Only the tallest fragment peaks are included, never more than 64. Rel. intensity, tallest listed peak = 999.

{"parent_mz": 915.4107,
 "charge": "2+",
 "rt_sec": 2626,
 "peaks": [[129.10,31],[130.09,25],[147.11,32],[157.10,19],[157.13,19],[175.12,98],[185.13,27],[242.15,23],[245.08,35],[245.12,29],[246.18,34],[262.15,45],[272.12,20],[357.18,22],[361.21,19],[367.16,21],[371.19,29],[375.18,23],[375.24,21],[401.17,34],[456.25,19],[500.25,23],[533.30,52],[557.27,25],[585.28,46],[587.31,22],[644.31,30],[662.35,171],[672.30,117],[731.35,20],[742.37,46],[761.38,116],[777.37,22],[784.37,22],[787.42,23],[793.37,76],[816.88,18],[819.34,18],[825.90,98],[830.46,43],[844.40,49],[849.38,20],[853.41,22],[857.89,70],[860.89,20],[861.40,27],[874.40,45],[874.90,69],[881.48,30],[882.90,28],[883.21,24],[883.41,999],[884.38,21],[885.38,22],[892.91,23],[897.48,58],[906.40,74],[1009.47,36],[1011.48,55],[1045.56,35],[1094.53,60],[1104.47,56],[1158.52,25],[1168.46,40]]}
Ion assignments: y1 at 175.12; y2 at 262.15; y3 at 375.24; y5 at 533.30; y6 at 662.35; y7 at 777.37; y9 at 1011.48; y10 at 1158.52; y14++ at 793.37; y15++ at 857.89; b2 at 245.08; b4 at 500.25; b5 at 557.27; b6 at 672.30; b7 at 819.34; b10 at 1168.46; y2-NH3 at 245.12; y10-CH4SO at 1094.53; y14-CH4SO++ at 761.38; y14-H2O++ at 784.37; y15-CH4SO++ at 825.90; y15-NH3++ at 849.38; b10-CH4SO at 1104.47; precursor-CH4SO++ at 883.41; precursor-H2O++ at 906.40
Peptide: DEVRGDM[Oxidation]PHDEGTLSR
Match confidence: 0.99
Chemical formula: C72H116N24O30S | Calculated mass: 1828.8010 Da | Share of listed intensity explained: 67% | Bonds covered: 12 of 15 | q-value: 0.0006 | Species: Caenorhabditis elegans | Observed mass: 1828.807 Da | Order taken from the database: V3-R4, P8-H9, G12-T13

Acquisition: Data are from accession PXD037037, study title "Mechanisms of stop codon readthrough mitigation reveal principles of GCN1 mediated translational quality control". Species listed for the study: Caenorhabditis elegans and Homo sapiens. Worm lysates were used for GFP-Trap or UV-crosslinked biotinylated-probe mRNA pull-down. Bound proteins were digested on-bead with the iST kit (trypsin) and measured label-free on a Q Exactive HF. The sample was digested using trypsin. The mass spectrometer used was Q Exactive HF, with HCD as the fragmentation method.